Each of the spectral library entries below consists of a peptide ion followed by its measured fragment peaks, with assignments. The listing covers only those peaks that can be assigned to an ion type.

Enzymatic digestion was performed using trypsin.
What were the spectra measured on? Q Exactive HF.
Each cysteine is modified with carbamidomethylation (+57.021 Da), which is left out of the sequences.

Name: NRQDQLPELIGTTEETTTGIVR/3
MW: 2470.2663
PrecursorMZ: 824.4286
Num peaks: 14
175.118 31 y1+
227.102 30 int(PE)
340.184 24 int(LPE)
646.384 21 y6+
747.437 51 y7+
755.376 100 b6+
876.478 57 y8+
981.469 22 b8+
1005.512 46 y9+
1094.555 53 b9+
1106.553 30 y10+
1207.620 25 b10+
1246.637 31 b11-H2O+
1264.640 84 b11+
Posterior probability: 99%

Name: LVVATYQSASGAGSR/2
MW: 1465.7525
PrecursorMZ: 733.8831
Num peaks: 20
171.112 7 int(VA)
175.119 5 y1+
185.165 73 a2+
213.159 100 b2+
254.148 6 int(VAT-H2O)
272.160 8 int(VAT)
292.129 10 int(YQ)
312.227 41 b3+
383.266 7 b4+
447.229 10 y5+
534.260 25 y6+
605.301 21 y7+
692.330 85 y8+
803.360 9 y9-NH3+
820.395 73 y9+
983.447 67 y10+
1084.499 73 y11+
1155.534 64 y12+
1237.576 8 y13-NH3+
1254.601 45 y13+
Posterior probability: 99%

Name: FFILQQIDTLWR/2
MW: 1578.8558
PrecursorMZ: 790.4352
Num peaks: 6
267.148 29 a2+
295.143 100 b2+
408.228 17 b3+
575.327 24 y4+
690.355 19 y5+
1059.555 52 y8+
Posterior probability: 99%

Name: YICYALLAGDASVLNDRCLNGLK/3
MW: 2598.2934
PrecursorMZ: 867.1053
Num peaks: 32
157.132 4 int(AL-CO)
185.129 6 int(AL)
235.107 8 int(YA)
249.159 100 a2+
277.154 31 b2+
296.105 44 int(CY-CO)
298.210 7 int(ALL)
315.131 7 int(AGDA)
317.220 9 y3+
324.100 33 int(CY)
348.189 9 int(YAL)
395.137 78 int(CYA)
431.261 9 y4+
437.184 36 b3+
508.225 20 int(ICYA)
671.287 9 b5+
730.391 19 y13++
816.405 50 y15++
843.415 11 y16-NH3++
851.925 48 y16++
852.430 66 y16++ iso1
860.473 8 y7+
908.480 42 y17++
965.010 11 y18++
1000.534 12 y19++
1082.072 9 y20++
1089.531 22 y9+
1162.069 11 y21++
1162.573 23 y21++ iso1
1202.619 24 y10+
1459.755 10 y13+
1631.793 10 y15+
Posterior probability: 99%